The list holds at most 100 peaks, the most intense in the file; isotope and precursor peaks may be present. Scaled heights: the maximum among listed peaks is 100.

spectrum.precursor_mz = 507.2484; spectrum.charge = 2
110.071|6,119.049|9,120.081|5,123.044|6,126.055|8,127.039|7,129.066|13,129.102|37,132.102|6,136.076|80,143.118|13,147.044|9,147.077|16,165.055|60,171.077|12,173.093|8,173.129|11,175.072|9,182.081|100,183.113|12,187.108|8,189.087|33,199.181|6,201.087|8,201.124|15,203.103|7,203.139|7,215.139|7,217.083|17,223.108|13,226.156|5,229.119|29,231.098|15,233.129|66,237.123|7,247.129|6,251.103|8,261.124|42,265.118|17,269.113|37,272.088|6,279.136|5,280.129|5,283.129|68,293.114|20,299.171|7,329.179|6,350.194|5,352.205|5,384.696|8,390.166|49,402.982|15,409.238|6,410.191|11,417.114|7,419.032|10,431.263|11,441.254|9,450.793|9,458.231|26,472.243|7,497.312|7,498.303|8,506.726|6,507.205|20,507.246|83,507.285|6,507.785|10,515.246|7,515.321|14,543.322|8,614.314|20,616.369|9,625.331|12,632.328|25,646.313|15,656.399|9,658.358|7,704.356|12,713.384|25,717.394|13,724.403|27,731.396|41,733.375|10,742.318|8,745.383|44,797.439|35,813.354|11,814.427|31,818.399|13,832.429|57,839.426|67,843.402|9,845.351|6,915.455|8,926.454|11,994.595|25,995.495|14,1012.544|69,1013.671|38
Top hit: SSDVRTVSY, 99%
Modified residues: none; Molecular formula: C42H68N12O17; Monoisotopic mass: 1012.4825 Da; Precursor mass error: -0.3 ppm; Matched intensity: 28%; Backbone bonds with an ion: 7 of 8; Protein match: Discoidin domain-containing receptor 2 (DDR2, Q16832); Protein's organism: Homo sapiens; Order not shown by the fragments: R5-T6
Assigned peaks: 136.076 is imm. Y, 147.077 is a2, 175.072 is b2, 182.081 is y1, 251.103 is y2-H2O, 269.113 is y2, 272.088 is b3-H2O, 507.246 is precursor²⁺, 625.331 is y5, 646.313 is b6, 717.394 is a7, 724.403 is y6, 745.383 is b7, 839.426 is y7, 926.454 is y8

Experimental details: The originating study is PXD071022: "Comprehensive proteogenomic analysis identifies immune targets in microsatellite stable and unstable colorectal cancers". The sample was prepared from Homo sapiens. Conditions of this sample: material: primary tumor tissue (colon); clinical group: colorectal signet ring cell carcinoma; extract: HLA class I peptides (W6/32 immunoprecipitation). Note that the peptides were measured with no protease digestion. Recorded on Orbitrap Ascend.